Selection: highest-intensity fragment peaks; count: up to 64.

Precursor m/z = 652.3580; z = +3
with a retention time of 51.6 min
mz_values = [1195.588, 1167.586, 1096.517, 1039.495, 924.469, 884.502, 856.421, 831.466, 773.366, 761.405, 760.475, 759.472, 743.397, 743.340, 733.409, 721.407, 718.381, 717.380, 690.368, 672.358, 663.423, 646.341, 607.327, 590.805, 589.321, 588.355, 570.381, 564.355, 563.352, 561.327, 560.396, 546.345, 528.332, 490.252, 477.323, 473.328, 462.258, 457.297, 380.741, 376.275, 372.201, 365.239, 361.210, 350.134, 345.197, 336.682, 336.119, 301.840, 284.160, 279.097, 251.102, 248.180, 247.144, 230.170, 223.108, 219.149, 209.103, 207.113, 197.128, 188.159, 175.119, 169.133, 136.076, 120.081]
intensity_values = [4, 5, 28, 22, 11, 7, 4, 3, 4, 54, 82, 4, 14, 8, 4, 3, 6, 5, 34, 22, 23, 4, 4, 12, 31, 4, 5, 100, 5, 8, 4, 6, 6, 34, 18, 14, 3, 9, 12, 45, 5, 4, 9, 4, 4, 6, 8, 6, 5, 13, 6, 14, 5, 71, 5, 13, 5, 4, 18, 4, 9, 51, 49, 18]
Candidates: {"[TMT6plex]-MEVTAYN[Deamidated]GVPVSTK[TMT6plex]": 0.99}
Modifications: a TMT 6/10/11-plex tag on the N-terminus, deamidation on N7 and a TMT 6/10/11-plex tag on K14
Monoisotopic mass: 1954.0487 Da
Intensity explained: 79%
Backbone bonds with an ion: 13 of 13
Precursor neutral mass: 1954.052 Da
Labelled peaks: 136.08 = immonium Y; 169.13 = int. VP-CO; 197.13 = int. VP; 230.17 = cleaved tag; 251.10 = int. YN[Deamidated]-CO; 279.10 = int. YN[Deamidated]; 284.16 = int. PVS; 336.12 = int. YN[Deamidated]G; 350.13 = int. AYN[Deamidated]; 361.21 = b(1); 376.28 = y(1); 380.74 = y(5)++; 462.26 = a(2); 477.32 = y(2); 490.25 = b(2); 546.35 = y(3)-H2O; 561.33 = a(3); 564.36 = y(3); 589.32 = b(3); 663.42 = y(4); 672.36 = b(4)-H2O; 690.37 = b(4); 733.41 = y(12)++; 743.40 = b(5)-H2O; 760.48 = y(5); 761.41 = b(5); 924.47 = b(6); 1039.50 = b(7); 1096.52 = b(8); 1167.59 = a(9); 1195.59 = b(9)

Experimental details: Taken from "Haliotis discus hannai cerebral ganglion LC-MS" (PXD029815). The sample was prepared from Haliotis discus hannai. Conditions of this sample: run type: fraction series; material: cerebral ganglion; time of day: 00:00 (group D) and 12:00 (group L) mixed in TMT set. Digestion enzyme: trypsin. Mass spectrometer: LTQ FT. Fragmentation method: HCD.